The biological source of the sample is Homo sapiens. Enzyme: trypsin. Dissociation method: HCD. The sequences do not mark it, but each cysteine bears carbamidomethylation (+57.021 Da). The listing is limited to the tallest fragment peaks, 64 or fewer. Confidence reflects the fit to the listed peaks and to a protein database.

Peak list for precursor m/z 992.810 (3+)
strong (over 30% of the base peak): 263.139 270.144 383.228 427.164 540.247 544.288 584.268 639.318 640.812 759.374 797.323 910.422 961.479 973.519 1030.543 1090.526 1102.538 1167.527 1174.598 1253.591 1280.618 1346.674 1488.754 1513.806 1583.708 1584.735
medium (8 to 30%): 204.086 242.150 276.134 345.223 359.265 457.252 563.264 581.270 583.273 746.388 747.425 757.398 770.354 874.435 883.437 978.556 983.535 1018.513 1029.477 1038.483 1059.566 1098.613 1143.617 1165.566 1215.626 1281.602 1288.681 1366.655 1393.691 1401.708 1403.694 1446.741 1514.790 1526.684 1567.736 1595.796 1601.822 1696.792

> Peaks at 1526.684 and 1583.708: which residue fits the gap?
The spacing of 57.024 matches glycine (G), whose residue mass is 57.021.

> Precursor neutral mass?
Mass (neutral) 2975.408 Da, computed as (m/z − 1.00728) × 3.

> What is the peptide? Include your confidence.
1) (+42.01)-GGHSTVTDLQELLGCLYESQEEELVK (prob. 99%)

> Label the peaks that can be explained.
359.265 y3+ | 746.388 y6+ | 874.435 y7+ | 961.479 y8+ | 1090.526 y9+ | 1253.591 y10+ | 1366.655 y11+ | 1526.684 y12+ | 1583.708 y13+ | 1696.792 y14+ | 581.270 b6+ | 910.422 b9+ | 1038.483 b10+ | 1167.527 b11+ | 584.268 b11++ | 1280.618 b12+ | 640.812 b12++ | 1393.691 b13+ | 563.264 b6-H2O+